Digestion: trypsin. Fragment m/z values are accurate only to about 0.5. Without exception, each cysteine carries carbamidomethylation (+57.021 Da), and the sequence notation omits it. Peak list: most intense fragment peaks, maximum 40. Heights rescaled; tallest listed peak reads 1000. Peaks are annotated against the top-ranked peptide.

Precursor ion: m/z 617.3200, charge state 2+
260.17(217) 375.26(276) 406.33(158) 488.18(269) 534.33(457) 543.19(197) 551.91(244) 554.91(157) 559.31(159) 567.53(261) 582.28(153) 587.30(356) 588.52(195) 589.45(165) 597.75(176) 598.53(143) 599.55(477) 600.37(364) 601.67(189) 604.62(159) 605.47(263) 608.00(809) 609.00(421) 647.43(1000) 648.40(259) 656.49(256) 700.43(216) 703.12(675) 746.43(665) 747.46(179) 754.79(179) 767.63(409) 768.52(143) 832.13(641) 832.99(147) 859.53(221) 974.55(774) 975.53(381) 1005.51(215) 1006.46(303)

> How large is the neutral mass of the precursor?
Subtract 1.00728 from the m/z and multiply the result by 2: 1232.625 Da.

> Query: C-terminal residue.
It is lysine (K).

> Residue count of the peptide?
10 residues long.

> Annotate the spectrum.
y3+ +QMK = 406.33, y4+ +Q = 534.33, y5+ +I = 647.43, y6+ +V = 746.43, y7+ +L = 859.53, y8+ +D = 974.55, y9++ +Q = 551.91, b2+ +MQ = 260.17, b3+ +D = 375.26, b4+ +L = 488.18, b5+ +V = 587.30, b6+ +I = 700.43, a5+ = 559.31, precursor-H2O++ = 608.00, y5+ iso1 = 648.40, y6+ iso1 = 747.46, y8+ iso1 = 975.53

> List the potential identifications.
1. MQDLVIQQMK (99%)

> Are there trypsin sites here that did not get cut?
Count: 0.

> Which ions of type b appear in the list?
b2, b3, b4, b5 and b6.